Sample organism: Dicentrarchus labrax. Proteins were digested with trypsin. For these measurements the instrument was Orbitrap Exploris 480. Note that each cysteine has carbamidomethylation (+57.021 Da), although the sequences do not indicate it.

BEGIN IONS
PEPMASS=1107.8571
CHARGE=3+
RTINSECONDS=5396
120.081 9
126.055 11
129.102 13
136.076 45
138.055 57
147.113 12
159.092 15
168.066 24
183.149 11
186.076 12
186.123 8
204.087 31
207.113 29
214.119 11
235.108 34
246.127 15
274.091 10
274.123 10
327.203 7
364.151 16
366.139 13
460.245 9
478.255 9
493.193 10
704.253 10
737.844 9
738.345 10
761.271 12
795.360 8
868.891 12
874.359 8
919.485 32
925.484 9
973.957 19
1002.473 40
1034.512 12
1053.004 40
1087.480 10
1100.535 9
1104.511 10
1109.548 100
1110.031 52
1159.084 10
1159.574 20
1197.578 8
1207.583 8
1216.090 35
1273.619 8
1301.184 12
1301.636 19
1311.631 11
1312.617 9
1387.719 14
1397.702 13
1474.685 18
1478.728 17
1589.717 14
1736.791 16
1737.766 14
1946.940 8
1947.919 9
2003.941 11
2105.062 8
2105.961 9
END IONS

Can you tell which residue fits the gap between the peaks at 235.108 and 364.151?
The gap amounts to 129.043; the matching residue is glutamate (E) at residue mass 129.043.

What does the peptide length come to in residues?
29 residues in total.

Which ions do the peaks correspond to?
{"147.113": "y1 +K", "478.255": "y4 +TTE", "919.485": "y8", "460.245": "y8²⁺", "1034.512": "y9 +D", "1197.578": "y10 +Y", "1311.631": "y11 +N", "1474.685": "y12 +Y", "737.844": "y12²⁺", "1589.717": "y13 +D", "795.360": "y13²⁺", "1736.791": "y14 +F", "868.891": "y14²⁺", "1946.940": "y16 +PI", "973.957": "y16²⁺", "2003.941": "y17 +G", "1002.473": "y17²⁺", "1053.004": "y18²⁺ +T", "1109.548": "y19²⁺ +L", "1159.084": "y20²⁺ +V", "1216.090": "y21²⁺ +N", "235.108": "b2 +YA", "364.151": "b3 +E", "493.193": "b4 +E", "1104.511": "b10", "129.102": "y1-H2O", "1100.535": "y19-H2O²⁺", "1207.583": "y21-NH3²⁺", "704.253": "b6-NH3", "761.271": "b7-NH3", "874.359": "b8-NH3", "1087.480": "b10-NH3", "207.113": "a2", "186.123": "internal NV-CO", "214.119": "internal NV", "327.203": "internal INV", "120.081": "Imm-F", "136.076": "Imm-Y", "738.345": "y12²⁺ isotope"}

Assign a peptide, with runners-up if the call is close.
* YAEENNGINVLTGPIFDYNYDGLRDTTEK | high

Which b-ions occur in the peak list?
b2, b3, b4 and b10.

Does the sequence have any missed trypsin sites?
1 in total, after R24.